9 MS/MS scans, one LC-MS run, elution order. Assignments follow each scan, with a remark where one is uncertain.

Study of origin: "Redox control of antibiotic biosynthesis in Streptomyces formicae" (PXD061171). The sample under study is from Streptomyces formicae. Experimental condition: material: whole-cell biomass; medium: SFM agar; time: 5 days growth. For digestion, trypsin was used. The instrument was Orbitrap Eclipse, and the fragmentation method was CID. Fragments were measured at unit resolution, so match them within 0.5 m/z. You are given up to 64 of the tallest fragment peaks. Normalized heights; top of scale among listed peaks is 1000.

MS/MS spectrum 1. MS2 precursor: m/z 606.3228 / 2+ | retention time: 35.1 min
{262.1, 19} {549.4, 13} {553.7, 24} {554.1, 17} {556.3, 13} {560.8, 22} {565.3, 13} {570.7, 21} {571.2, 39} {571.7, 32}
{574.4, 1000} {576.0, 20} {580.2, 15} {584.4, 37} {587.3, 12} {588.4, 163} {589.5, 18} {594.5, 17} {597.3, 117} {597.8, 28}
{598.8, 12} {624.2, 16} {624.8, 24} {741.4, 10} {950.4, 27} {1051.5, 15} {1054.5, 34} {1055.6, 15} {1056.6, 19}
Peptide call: [TMTpro]-M[Oxidation]IQQESR
Match confidence: probable, 90%
Precursor neutral mass: 1210.631 Da; Residues the ladder does not order: M1-E5, S6-R7
Fragment matches: 950.4: b5 | 597.3: precursor-H2O^2+

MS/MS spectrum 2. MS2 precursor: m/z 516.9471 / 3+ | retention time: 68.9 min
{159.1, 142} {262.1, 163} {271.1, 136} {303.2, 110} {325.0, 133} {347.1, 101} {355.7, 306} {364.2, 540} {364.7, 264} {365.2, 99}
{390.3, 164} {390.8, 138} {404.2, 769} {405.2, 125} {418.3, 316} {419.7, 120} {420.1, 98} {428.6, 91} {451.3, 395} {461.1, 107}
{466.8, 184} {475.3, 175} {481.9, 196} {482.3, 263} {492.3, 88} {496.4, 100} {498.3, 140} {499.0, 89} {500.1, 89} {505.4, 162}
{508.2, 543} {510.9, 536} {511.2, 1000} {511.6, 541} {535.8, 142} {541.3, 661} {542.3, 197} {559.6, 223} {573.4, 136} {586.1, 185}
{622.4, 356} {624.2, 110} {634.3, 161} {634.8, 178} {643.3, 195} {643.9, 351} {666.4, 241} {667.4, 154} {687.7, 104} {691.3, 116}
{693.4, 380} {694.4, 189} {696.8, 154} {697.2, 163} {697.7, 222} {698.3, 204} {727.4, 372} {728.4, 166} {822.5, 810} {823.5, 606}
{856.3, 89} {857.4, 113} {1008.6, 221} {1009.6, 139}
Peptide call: [TMTpro]-LGFAEWHTQR
Match confidence: secure, 99%
Precursor neutral mass: 1547.819 Da; Residues the ladder does not order: Q9-R10
Fragment matches: 303.2: y2 +QR | 404.2: y3 +T | 541.3: y4 +H | 271.1: y4^2+ | 727.4: y5 +W | 364.2: y5^2+ | 856.3: y6 +E | 428.6: y6^2+ | 418.3: b1 +[TMTpro]-L | 475.3: b2 +G | 622.4: b3 +F | 693.4: b4 +A | 822.5: b5 +E | 1008.6: b6 +W | 573.4: b7^2+ +H | 624.2: b8^2+ +T | 390.3: a1 | 511.2: precursor-H2O^3+ | 159.1: immonium W | 405.2: y3 isotope | 542.3: y4 isotope | 694.4: b4 isotope | 728.4: y5 isotope | 1009.6: b6 isotope

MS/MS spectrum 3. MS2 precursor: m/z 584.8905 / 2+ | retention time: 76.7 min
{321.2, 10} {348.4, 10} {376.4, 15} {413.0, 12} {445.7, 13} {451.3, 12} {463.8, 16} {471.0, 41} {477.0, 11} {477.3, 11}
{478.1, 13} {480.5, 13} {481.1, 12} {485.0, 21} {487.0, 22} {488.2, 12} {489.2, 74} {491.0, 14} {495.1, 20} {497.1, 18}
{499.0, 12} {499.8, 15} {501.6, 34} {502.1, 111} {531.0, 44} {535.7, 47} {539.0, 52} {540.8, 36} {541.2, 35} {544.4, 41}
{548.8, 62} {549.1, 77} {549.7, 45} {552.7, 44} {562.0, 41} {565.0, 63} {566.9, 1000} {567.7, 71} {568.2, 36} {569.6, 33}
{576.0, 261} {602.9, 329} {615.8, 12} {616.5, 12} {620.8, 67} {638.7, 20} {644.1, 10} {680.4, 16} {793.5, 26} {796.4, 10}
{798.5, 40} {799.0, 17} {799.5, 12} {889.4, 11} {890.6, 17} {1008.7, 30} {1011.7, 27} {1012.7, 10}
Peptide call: [TMTpro]-ALPIVPVR
Match confidence: favoured, 80%
Close rivals: [TMTpro]-ALIPVPVR, outside chance, 5%
These differ by one swap of neighbours.
Precursor neutral mass: 1167.766 Da
Fragment matches under the best match: 793.5: y7 | 489.2: b2 +[TMTpro]-AL | 798.5: b5 +PIV | 576.0: precursor-H2O^2+

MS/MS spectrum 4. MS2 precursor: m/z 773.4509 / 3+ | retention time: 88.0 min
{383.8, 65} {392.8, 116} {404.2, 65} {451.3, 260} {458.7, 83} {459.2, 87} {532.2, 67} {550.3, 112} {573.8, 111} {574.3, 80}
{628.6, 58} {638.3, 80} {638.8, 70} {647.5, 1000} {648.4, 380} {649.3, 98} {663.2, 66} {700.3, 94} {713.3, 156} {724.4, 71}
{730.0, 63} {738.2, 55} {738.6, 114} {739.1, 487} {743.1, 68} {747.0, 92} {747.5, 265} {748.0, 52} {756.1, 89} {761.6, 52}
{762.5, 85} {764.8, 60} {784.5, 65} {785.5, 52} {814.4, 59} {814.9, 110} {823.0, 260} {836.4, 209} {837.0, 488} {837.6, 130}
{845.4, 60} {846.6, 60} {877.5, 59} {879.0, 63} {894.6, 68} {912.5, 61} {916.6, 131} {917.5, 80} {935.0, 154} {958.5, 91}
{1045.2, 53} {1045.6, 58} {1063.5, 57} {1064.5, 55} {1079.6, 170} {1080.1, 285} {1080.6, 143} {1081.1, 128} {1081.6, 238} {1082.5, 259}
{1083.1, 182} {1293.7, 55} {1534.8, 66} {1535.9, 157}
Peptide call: [TMTpro]-VEAGLAAFTELQHPVK[TMTpro]
Match confidence: secure, 99%
Precursor neutral mass: 2317.331 Da; Residues the ladder does not order: E2-A6, T9-E10
Fragment matches: 451.3: y1 +K[TMTpro] | 550.3: y2 +V | 647.5: y3 +P | 784.5: y4 +H | 392.8: y4^2+ | 912.5: y5 +Q | 628.6: y8^2+ +TEL | 958.5: y15^2+ | 404.2: b1 +[TMTpro]-V | 845.4: b6 | 916.6: b7 +A | 1063.5: b8 +F | 1293.7: b10 +TE | 1534.8: b12 +LQ | 836.4: b13^2+ +H | 935.0: b15^2+ +PV | 894.6: y5-H2O | 1045.6: b8-H2O | 573.8: b9-H2O^2+ | 648.4: y3 isotope | 917.5: b7 isotope

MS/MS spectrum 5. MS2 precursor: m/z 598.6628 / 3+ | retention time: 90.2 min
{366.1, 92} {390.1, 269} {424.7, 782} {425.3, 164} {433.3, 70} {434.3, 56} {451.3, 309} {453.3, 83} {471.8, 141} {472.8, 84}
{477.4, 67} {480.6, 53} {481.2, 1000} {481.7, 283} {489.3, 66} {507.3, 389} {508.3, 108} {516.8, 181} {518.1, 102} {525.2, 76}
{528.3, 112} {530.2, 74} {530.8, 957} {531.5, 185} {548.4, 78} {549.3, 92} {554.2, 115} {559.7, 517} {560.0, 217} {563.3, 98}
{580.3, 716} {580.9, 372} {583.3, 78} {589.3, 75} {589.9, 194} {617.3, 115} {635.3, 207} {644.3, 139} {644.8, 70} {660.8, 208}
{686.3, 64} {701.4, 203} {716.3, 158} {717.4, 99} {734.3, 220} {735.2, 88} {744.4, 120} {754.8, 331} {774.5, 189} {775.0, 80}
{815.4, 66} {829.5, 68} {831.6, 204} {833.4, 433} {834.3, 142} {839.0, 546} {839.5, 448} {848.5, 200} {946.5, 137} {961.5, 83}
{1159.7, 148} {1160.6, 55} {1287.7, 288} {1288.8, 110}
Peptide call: [TMTpro]-GAPGNFIVVQPYEV
Match confidence: secure, 99%
Precursor neutral mass: 1792.967 Da; Residues the ladder does not order: G1-A2, P3-N5, P11-Y12
Fragment matches: 507.3: y4 | 635.3: y5 +Q | 734.3: y6 +V | 833.4: y7 +V | 946.5: y8 +I | 433.3: b2 +[TMTpro]-GA | 701.4: b5 +PGN | 848.5: b6 +F | 424.7: b6^2+ | 961.5: b7 +I | 481.2: b7^2+ | 530.8: b8^2+ +V | 1159.7: b9 +V | 580.3: b9^2+ | 1287.7: b10 +Q | 644.3: b10^2+ | 774.5: b12^2+ +PY | 839.0: b13^2+ +E | 489.3: y4-H2O | 617.3: y5-H2O | 716.3: y6-H2O | 815.4: y7-H2O | 508.3: y4 isotope | 735.2: y6 isotope | 834.3: y7 isotope | 1160.6: b9 isotope | 1288.8: b10 isotope

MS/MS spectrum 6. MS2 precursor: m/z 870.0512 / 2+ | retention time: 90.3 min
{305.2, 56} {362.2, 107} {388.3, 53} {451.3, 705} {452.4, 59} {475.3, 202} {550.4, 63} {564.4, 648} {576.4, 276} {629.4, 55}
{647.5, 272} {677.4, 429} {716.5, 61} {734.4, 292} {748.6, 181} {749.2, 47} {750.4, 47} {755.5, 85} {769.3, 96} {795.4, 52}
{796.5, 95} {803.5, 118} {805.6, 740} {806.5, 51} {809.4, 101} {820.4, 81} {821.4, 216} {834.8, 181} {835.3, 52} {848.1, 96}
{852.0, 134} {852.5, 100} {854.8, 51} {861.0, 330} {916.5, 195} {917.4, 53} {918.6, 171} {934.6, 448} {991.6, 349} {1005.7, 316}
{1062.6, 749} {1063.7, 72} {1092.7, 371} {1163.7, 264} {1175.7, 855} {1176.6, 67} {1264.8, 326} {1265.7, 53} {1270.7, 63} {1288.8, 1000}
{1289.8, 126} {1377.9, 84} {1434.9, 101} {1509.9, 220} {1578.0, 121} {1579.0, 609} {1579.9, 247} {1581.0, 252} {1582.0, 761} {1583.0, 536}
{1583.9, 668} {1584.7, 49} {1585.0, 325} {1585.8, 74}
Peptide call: [TMTpro]-GLTASSLGALLK[TMTpro]
Match confidence: secure, 99%
Precursor neutral mass: 1738.088 Da; Residues the ladder does not order: none
Fragment matches: 451.3: y1 +K[TMTpro] | 564.4: y2 +L | 677.4: y3 +L | 748.6: y4 +A | 805.6: y5 +G | 918.6: y6 +L | 1005.7: y7 +S | 1092.7: y8 +S | 1163.7: y9 +A | 1264.8: y10 +T | 1377.9: y11 +L | 362.2: b1 +[TMTpro]-G | 475.3: b2 +L | 576.4: b3 +T | 647.5: b4 +A | 734.4: b5 +S | 821.4: b6 +S | 934.6: b7 +L | 991.6: b8 +G | 1062.6: b9 +A | 1175.7: b10 +L | 1288.8: b11 +L | 629.4: b4-H2O | 716.5: b5-H2O | 803.5: b6-H2O | 916.5: b7-H2O | 1270.7: b11-H2O | 861.0: precursor-H2O^2+ | 452.4: y1 isotope | 806.5: y5 isotope | 917.4: b7-H2O isotope | 1063.7: b9 isotope | 1176.6: b10 isotope | 1265.7: y10 isotope | 1289.8: b11 isotope

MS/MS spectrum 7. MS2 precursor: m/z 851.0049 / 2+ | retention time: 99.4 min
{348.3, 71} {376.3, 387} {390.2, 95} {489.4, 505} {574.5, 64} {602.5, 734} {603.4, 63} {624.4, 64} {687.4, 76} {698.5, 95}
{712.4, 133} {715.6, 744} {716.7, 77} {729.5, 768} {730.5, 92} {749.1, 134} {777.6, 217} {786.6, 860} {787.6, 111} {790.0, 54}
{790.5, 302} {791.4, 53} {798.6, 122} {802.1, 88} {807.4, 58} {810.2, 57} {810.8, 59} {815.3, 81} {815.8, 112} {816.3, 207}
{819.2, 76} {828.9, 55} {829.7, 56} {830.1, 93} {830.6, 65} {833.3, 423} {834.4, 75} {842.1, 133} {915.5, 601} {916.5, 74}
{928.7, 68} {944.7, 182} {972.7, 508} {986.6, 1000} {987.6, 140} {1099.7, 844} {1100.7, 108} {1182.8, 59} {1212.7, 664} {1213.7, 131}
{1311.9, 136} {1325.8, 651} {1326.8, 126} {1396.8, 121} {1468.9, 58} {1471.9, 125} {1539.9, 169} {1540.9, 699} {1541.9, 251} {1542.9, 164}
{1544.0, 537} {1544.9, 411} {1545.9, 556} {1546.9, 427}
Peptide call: [TMTpro]-ALLIAWPLEQSR
Match confidence: secure, 99%
Precursor neutral mass: 1699.995 Da; Residues the ladder does not order: P7-L8, Q10-R12
Fragment matches: 390.2: y3 +QSR | 729.5: y6 +PLE | 915.5: y7 +W | 986.6: y8 +A | 1099.7: y9 +I | 1212.7: y10 +L | 1325.8: y11 +L | 376.3: b1 +[TMTpro]-A | 489.4: b2 +L | 602.5: b3 +L | 715.6: b4 +I | 786.6: b5 +A | 972.7: b6 +W | 1182.8: b8 +PL | 1311.9: b9 +E | 712.4: y6-NH3 | 698.5: b4-NH3 | 348.3: a1 | 574.5: a3 | 944.7: a6 | 842.1: precursor-H2O^2+ | 603.4: b3 isotope | 716.7: b4 isotope | 730.5: y6 isotope | 787.6: b5 isotope | 916.5: y7 isotope | 987.6: y8 isotope | 1100.7: y9 isotope | 1213.7: y10 isotope | 1326.8: y11 isotope

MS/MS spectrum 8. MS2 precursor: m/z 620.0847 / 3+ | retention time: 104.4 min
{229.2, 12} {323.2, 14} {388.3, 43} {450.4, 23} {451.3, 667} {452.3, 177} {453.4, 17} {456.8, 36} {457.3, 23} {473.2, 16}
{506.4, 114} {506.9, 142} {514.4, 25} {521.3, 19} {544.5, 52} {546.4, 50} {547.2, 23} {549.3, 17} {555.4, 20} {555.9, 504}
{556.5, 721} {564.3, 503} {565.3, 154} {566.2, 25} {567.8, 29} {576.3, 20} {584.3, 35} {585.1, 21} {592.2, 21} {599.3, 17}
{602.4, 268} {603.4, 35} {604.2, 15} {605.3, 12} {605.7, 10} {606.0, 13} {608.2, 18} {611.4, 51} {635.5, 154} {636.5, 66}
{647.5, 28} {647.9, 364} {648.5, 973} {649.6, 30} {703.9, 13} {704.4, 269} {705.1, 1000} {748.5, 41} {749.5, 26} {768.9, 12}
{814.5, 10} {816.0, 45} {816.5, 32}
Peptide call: [TMTpro]-LAPVQVVVLAIK[TMTpro]
Match confidence: probable, 90%
Precursor neutral mass: 1857.232 Da; Residues the ladder does not order: L1-V6
Fragment matches: 451.3: y1 +K[TMTpro] | 564.3: y2 +I | 635.5: y3 +A | 748.5: y4 +L | 456.8: b6^2+ | 506.4: b7^2+ +V | 555.9: b8^2+ +V | 647.9: b10^2+ +LA | 704.4: b11^2+ +I | 546.4: y2-H2O | 452.3: y1 isotope | 547.2: y2-H2O isotope | 565.3: y2 isotope | 636.5: y3 isotope | 749.5: y4 isotope

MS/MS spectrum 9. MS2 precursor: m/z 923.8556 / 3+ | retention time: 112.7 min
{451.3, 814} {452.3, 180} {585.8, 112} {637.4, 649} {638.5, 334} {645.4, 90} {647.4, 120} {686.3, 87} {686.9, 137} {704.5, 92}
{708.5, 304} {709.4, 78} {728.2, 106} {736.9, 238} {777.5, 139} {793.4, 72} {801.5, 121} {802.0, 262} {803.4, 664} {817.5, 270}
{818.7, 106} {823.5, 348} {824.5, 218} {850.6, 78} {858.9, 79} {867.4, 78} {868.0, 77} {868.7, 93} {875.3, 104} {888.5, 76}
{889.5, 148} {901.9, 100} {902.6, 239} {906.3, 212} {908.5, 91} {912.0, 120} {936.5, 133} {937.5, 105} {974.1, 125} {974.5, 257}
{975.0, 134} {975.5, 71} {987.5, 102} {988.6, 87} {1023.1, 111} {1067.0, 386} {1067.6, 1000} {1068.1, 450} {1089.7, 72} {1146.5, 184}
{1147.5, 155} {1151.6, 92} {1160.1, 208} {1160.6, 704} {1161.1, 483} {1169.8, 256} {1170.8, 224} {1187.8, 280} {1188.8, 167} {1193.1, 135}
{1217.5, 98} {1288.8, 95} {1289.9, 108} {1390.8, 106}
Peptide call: [TMTpro]-NTLALVATVTTTEDVLDAWK[TMTpro]
Match confidence: secure, 99%
Precursor neutral mass: 2768.545 Da; Residues the ladder does not order: N1-A4, V6-A7, T8-V9, T11-D14
Fragment matches: 451.3: y1 +K[TMTpro] | 637.4: y2 +W | 708.5: y3 +A | 823.5: y4 +D | 936.5: y5 +L | 704.5: b4 | 817.5: b5 +L | 987.5: b7 +VA | 1187.8: b9 +TV | 1288.8: b10 +T | 868.0: b14^2+ | 974.5: b16^2+ +VL | 1067.6: b18^2+ +DA | 1160.6: b19^2+ +W | 1169.8: b9-H2O | 736.9: b12-H2O^2+ | 801.5: b13-H2O^2+ | 858.9: b14-H2O^2+ | 908.5: b15-H2O^2+ | 888.5: a6 | 452.3: y1 isotope | 638.5: y2 isotope | 709.4: y3 isotope | 818.7: b5 isotope | 824.5: y4 isotope | 1170.8: b9-H2O isotope | 1188.8: b9 isotope